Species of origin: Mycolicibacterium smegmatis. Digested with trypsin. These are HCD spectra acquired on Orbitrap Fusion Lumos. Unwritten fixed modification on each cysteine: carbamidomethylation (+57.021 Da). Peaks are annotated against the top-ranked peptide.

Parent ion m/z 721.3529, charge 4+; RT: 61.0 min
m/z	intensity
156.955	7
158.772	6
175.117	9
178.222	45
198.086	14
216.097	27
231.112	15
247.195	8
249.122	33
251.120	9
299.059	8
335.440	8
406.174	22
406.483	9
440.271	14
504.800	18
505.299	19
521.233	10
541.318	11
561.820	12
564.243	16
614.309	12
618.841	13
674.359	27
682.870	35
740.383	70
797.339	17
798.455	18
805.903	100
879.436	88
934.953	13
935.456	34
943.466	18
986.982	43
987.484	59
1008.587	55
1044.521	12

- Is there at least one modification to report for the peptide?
  Negative.

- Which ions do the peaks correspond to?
  175.117 [y1 +R], 440.271 [y3 +HK], 541.318 [y4 +T], 798.455 [y7 +SGL], 1008.587 [y9 +PL], 504.800 [y9++], 561.820 [y10++ +N], 618.841 [y11++ +N], 682.870 [y12++ +Q], 740.383 [y13++ +D], 805.903 [y14++ +M], 879.436 [y15++ +F], 943.466 [y16++ +Q], 986.982 [y17++ +S], 797.339 [b7], 674.359 [y12-NH3++], 934.953 [y16-NH3++], 406.174 [b3-H2O], 564.243 [b5-H2O], 249.122 [a2], 198.086 [int. SQ-H2O], 216.097 [int. SQ], 505.299 [y9++ isotope], 987.484 [y17++ isotope]

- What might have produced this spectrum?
  * EFFGTSQLSQFMDQNNPLSGLTHKR, very strong